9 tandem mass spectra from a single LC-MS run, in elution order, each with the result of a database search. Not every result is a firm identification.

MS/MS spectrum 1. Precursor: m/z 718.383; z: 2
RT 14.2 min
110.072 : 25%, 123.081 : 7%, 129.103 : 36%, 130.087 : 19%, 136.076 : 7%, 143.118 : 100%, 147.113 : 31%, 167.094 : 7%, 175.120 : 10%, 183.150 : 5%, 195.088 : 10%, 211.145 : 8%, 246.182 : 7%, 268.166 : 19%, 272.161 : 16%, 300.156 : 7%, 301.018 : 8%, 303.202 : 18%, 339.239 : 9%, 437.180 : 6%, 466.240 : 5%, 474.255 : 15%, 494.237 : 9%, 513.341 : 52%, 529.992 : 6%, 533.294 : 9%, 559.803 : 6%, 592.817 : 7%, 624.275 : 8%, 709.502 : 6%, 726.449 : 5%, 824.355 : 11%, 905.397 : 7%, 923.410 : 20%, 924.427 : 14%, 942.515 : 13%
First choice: [Carbamidomethyl]-IEGHTDNVPIGVK
Certainty: 0.65
Other contenders: IEGH[Carbamidomethyl]TDNVPIGVK, probability 0.05; IE[Carbamidomethyl]GHTDNVPIGVK, probability 0.05; something else, probability 0.25
Same sequence; the site is what is uncertain.
Fragment matches, taking the likeliest candidate:
110.072	imm. H
129.103	y1-H2O
130.087	y1-NH3
143.118	a1
147.113	y1
167.094	internal GH-CO
183.150	internal PI-CO
195.088	internal GH
211.145	internal PI
246.182	y2
268.166	internal PIG
272.161	a2
300.156	b2
303.202	y3
466.240	a4
494.237	b4
513.341	y5
559.803	y11-H2O²⁺
726.449	y7
824.355	b7

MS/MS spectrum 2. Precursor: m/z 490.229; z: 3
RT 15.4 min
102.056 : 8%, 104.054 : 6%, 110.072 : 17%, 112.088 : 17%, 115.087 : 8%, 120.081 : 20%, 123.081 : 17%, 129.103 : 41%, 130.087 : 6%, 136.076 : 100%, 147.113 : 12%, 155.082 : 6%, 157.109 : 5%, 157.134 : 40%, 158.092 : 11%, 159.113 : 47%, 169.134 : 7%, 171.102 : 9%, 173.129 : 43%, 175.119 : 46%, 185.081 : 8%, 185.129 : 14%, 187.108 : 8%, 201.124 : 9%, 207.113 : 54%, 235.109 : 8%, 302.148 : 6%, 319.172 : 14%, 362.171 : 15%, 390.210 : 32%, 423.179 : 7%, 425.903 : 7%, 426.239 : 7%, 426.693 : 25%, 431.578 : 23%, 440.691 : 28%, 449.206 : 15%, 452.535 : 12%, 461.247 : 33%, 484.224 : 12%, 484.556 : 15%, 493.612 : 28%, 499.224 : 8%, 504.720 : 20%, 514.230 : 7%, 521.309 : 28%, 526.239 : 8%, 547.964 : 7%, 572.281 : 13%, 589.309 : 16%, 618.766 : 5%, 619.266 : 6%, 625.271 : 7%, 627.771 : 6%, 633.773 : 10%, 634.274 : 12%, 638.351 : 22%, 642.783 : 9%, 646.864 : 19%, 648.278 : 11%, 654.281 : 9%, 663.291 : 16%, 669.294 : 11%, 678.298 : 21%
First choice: LAQELSAEQAAGSR plus a calcium ion in place of two protons (+37.947 Da), site not determined
Certainty: 0.90
Other contenders: none close
Species: Nitrospira moscoviensis
Fragment matches:
102.056	imm. E
112.088	imm. R-NH3
157.109	y1-H2O
157.134	a2
158.092	y1-NH3
175.119	y1
185.129	b2
302.148	y3-NH3
319.172	y3
390.210	y4
452.535	y13³⁺
461.247	y5
484.224	precursor-H2O³⁺
484.556	precursor-NH3³⁺
514.230	y10²⁺
572.281	y6-NH3
589.309	y6
633.773	y12-H2O²⁺
634.274	y12-H2O²⁺+i
642.783	y12²⁺
669.294	y13-H2O²⁺
678.298	y13²⁺

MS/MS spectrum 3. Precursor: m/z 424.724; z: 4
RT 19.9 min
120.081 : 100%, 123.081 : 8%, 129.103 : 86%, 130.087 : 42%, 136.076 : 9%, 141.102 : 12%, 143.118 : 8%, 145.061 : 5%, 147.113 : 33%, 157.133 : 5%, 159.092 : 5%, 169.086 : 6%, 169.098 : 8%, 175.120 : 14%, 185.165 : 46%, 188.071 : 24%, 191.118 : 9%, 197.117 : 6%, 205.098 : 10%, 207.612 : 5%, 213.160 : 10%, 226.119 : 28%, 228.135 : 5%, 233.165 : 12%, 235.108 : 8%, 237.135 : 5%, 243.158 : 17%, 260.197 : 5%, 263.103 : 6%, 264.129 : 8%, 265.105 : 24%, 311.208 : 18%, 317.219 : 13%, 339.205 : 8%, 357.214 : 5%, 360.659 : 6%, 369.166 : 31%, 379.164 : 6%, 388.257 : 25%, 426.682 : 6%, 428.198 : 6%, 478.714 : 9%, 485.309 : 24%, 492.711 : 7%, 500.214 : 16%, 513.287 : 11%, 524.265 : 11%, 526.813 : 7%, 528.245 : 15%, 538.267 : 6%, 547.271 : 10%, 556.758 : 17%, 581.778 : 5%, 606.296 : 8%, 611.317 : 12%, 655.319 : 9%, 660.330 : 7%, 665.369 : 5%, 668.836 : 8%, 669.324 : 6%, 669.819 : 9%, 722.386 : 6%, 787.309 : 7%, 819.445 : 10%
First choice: VLFDSGQAQVKPAGLK + a calcium ion in place of two protons (+37.947 Da) (site open)
Certainty: 0.40
Other contenders: something else, probability 0.60
Fragment matches:
120.081	imm. F
129.103	y1-H2O
130.087	y1-NH3
147.113	y1
185.165	a2
213.160	b2
226.119	internal PAG
243.158	y5²⁺
260.197	y2
317.219	y3
339.205	internal PAGL
388.257	y4
485.309	y5
606.296	b11²⁺
668.836	y13²⁺

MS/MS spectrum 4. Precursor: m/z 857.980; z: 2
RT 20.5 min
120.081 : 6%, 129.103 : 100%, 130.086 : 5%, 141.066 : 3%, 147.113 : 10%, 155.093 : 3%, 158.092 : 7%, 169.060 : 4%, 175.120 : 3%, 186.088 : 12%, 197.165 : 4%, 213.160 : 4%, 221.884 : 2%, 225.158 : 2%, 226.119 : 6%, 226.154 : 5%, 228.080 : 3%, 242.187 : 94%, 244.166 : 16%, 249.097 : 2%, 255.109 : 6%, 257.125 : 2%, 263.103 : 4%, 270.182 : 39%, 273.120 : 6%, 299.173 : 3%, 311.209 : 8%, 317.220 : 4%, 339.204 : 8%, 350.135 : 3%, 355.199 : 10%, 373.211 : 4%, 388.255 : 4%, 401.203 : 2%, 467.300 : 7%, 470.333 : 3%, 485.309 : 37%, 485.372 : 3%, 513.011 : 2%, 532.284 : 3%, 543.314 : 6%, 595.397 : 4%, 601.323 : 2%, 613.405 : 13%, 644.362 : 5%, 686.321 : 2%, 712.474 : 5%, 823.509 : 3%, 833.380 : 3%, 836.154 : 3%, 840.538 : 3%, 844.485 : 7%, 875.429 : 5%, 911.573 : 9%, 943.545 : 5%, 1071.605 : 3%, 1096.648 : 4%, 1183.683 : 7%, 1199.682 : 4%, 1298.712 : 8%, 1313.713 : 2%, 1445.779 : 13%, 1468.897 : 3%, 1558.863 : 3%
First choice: [Carbamidomethyl]-VLFDSGQAQVKPAGLK
Certainty: 0.90
Other contenders: none close
Modified residues: carbamidomethylation on the N-terminus | Species: Nitrospira moscoviensis
Fragment matches:
120.081	imm. F
129.103	a1
130.086	y1-NH3
147.113	y1
158.092	internal GQ-CO
186.088	internal GQ
226.119	internal PAG
226.154	internal KP
242.187	a2
255.109	internal SGQ-H2O
257.125	internal GQA
263.103	internal FD
270.182	b2
273.120	internal SGQ
299.173	internal AQV
317.220	y3
339.204	internal PAGL
350.135	internal FDS
388.255	y4
485.309	y5
532.284	b4
613.405	y6
712.474	y7
823.509	y8-NH3
840.538	y8
875.429	b8
911.573	y9
1096.648	y11
1183.683	y12
1298.712	y13
1445.779	y14
1558.863	y15

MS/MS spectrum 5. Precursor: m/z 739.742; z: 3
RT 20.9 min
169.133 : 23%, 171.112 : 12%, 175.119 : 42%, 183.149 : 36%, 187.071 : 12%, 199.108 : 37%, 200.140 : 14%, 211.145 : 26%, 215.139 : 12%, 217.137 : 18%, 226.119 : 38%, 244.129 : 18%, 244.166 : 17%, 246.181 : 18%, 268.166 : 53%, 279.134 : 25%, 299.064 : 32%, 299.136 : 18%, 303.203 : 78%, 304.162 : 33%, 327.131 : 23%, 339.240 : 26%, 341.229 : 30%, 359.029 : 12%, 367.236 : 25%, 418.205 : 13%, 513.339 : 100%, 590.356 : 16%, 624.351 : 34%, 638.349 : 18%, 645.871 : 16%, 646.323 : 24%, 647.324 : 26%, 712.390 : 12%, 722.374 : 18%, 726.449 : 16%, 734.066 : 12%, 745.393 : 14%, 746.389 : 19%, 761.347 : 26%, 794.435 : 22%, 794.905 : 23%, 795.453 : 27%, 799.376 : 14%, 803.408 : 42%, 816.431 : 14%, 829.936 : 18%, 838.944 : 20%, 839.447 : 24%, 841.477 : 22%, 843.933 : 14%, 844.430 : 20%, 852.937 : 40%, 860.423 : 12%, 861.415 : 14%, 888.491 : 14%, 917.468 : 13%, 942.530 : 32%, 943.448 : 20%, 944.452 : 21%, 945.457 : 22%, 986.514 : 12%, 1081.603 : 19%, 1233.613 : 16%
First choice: [Formyl]-VADKQIRIEGHTDNVPIGVK
Certainty: 0.40
Other contenders: VADK[Formyl]QIRIEGHTDNVPIGVK, probability 0.10; something else, probability 0.50
Same sequence; the site is what is uncertain.
Fragment matches, taking the likeliest candidate:
171.112	a2
199.108	b2
246.181	y2
268.166	internal PIG
303.203	y3
367.236	internal VPIG
513.339	y5
638.349	b11²⁺
726.449	y7
734.066	precursor-NH3³⁺
746.389	b13²⁺
803.408	b14²⁺
841.477	y8
843.933	b15-H2O²⁺
844.430	b15-NH3²⁺
852.937	b15²⁺
888.491	y16²⁺
942.530	y9
986.514	b18²⁺
1081.603	b9

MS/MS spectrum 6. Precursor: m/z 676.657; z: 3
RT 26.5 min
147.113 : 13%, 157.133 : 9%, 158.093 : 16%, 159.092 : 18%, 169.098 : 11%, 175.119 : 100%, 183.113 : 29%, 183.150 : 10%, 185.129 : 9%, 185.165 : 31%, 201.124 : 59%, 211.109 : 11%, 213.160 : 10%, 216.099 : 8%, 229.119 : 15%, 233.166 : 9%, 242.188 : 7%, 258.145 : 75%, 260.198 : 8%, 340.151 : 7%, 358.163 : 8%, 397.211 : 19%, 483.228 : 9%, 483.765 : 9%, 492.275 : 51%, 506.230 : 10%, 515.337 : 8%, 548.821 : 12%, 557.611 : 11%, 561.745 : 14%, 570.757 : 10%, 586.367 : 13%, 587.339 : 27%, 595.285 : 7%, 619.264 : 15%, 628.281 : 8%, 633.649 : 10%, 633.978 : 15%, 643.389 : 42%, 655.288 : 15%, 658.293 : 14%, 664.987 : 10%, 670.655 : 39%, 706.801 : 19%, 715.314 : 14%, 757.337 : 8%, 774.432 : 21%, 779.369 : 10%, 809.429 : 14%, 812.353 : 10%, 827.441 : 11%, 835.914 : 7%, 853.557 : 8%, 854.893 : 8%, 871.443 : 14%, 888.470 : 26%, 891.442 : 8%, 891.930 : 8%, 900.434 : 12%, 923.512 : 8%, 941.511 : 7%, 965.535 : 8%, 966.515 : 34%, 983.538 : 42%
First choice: EVELKNPYENMGAQLVR with a calcium ion in place of two protons (+37.947 Da); the site is not settled
Certainty: 0.90
Other contenders: none close
Species: Nitrospira moscoviensis
Fragment matches:
158.093	y1-NH3
175.119	y1
185.165	internal LV-CO
201.124	a2
211.109	b2-H2O
213.160	internal LV
229.119	b2
242.188	internal LK
340.151	b3-H2O
358.163	b3
397.211	b7-NH3²⁺
515.337	y4
561.745	b9-H2O²⁺
570.757	b9²⁺
586.367	y5
619.264	b10-NH3²⁺
633.649	y16³⁺
633.978	y16³⁺+i
643.389	y6
658.293	y11²⁺
670.655	precursor-H2O³⁺
706.801	y12-NH3²⁺
715.314	y12²⁺
774.432	y7
779.369	y13²⁺
812.353	b14-H2O²⁺
835.914	y14²⁺
871.443	y8-NH3
888.470	y8
900.434	y15²⁺

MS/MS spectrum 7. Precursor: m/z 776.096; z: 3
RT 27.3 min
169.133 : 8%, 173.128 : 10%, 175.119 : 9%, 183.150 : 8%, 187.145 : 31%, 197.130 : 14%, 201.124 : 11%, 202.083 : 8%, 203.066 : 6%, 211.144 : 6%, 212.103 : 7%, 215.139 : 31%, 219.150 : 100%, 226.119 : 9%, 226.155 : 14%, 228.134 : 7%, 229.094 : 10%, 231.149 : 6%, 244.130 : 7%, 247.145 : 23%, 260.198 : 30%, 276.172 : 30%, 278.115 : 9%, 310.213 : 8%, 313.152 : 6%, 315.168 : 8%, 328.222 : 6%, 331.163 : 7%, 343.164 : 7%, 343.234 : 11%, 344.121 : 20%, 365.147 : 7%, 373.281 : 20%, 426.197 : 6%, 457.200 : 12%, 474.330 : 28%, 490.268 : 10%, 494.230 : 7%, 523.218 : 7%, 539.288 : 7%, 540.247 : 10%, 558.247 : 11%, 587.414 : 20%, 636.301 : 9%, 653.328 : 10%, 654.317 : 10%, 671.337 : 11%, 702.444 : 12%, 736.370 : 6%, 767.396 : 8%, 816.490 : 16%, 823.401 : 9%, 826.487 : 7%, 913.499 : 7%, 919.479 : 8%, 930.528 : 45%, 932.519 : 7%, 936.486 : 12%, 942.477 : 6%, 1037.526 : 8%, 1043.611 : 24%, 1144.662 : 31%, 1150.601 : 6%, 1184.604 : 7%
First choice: VFKN[Deamidated]SKYNSLTINNDITLLK
Certainty: 0.75
Other contenders: VFKNSKYN[Deamidated]SLTINNDITLLK, probability 0.10; something else, probability 0.15
Same sequence; the site is what is uncertain.
Species: Bos taurus
Fragment matches, taking the likeliest candidate:
173.128	internal SL-CO
187.145	y3²⁺
197.130	internal LT-H2O
201.124	internal SL
202.083	internal NS
203.066	internal N[Deamidated]S
215.139	internal LT
219.150	a2
228.134	internal IN
229.094	internal NN
244.130	internal KN[Deamidated]
247.145	b2
260.198	y2
276.172	internal FK
278.115	internal YN
310.213	internal LTI-H2O
313.152	internal KN[Deamidated]S-H2O
315.168	internal NSL
328.222	internal LTI
331.163	internal KN[Deamidated]S
343.164	internal NDI
344.121	internal NND
365.147	internal YNS
373.281	y3
474.330	y4
490.268	b4
587.414	y5
702.444	y6
816.490	y7
913.499	y8-NH3
930.528	y8
1043.611	y9
1144.662	y10

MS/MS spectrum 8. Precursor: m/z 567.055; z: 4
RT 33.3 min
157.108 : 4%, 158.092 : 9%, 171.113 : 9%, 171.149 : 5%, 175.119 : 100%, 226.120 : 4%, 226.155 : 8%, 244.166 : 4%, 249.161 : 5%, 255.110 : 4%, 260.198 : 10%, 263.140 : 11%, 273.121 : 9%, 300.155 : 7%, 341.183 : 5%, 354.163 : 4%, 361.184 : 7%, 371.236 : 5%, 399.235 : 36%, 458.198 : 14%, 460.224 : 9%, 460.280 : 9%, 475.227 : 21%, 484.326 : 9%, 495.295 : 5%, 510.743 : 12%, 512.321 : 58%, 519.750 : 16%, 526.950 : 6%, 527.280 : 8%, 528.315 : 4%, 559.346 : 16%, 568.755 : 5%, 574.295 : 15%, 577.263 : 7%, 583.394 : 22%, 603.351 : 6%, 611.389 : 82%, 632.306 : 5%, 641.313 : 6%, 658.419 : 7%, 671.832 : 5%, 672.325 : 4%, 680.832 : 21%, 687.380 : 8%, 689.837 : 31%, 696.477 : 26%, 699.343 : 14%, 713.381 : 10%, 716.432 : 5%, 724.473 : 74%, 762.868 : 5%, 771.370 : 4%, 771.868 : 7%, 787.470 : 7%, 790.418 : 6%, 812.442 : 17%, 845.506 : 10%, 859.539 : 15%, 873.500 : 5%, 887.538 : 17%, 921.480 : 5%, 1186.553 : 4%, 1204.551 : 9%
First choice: RIEIVLYPKDLAEIVNADR, carrying a calcium ion in place of two protons (+37.947 Da) at an undetermined site
Certainty: 0.90
Other contenders: none close
Species: Nitrospira moscoviensis
Fragment matches:
157.108	y1-H2O
158.092	y1-NH3
175.119	y1
226.155	internal PK
273.121	y2-NH3
300.155	internal DLA
341.183	internal PKD
361.184	y3
399.235	b3
458.198	y4-NH3
460.224	y12³⁺
475.227	y4
484.326	a4
495.295	b4-NH3
510.743	y9-H2O²⁺
512.321	b4
519.750	y9²⁺
526.950	b13³⁺
527.280	b13³⁺+i
568.755	y10-NH3²⁺
574.295	y5
577.263	y10²⁺
583.394	a5
611.389	b5
632.306	y11-H2O²⁺
641.313	y11²⁺
680.832	y12-H2O²⁺
687.380	y6
689.837	y12²⁺
696.477	a6
724.473	b6
771.370	y13²⁺
771.868	y13²⁺+i
859.539	a7
887.538	b7

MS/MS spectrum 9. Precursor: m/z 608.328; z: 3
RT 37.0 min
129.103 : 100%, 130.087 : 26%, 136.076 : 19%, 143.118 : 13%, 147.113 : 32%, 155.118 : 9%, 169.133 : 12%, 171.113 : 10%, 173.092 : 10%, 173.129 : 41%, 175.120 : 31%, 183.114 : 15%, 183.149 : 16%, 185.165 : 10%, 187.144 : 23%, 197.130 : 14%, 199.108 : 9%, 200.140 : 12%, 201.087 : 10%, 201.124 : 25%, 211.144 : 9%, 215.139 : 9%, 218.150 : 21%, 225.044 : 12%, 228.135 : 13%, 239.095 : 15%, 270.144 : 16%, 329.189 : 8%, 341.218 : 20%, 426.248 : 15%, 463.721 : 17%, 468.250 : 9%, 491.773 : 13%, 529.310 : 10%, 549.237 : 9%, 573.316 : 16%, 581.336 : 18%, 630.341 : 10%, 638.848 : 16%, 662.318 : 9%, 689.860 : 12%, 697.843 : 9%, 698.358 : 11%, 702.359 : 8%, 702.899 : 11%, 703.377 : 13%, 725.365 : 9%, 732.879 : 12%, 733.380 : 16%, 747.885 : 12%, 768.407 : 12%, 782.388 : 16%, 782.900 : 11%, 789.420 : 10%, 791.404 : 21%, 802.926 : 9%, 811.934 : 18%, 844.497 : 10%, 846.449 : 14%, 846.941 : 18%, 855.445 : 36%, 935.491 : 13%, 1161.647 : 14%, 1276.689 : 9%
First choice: ISSMKDLLPILEQVAK with a calcium ion in place of two protons (+37.947 Da); the site is not settled
Certainty: 0.90
Other contenders: none close
Species: Nitrospira moscoviensis
Fragment matches:
129.103	y1-H2O
130.087	y1-NH3
147.113	y1
173.129	a2
183.114	b2-H2O
200.140	y2-H2O
201.124	b2
218.150	y2
270.144	b3-H2O
468.250	y8²⁺
581.336	y10²⁺
630.341	y11-NH3²⁺
638.848	y11²⁺
662.318	b6
689.860	b12²⁺
702.899	y12²⁺
768.407	y13²⁺
802.926	y14-H2O²⁺
811.934	y14²⁺
846.449	y15-H2O²⁺
846.941	y15-NH3²⁺
855.445	y15²⁺
935.491	y8
1161.647	y10
1276.689	y11

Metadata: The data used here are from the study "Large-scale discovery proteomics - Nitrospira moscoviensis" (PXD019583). The origin of the sample is Nitrospira moscoviensis. Sample conditions: strain: M-1; genome: NZ_CP011801.1; material: cells; medium: NOB mineral salts medium with nitrite; setting: membrane bioreactor, steady state; extract: membrane protein fraction (DDM solubilised). The proteins were cleaved with trypsin. Acquired on Q Exactive.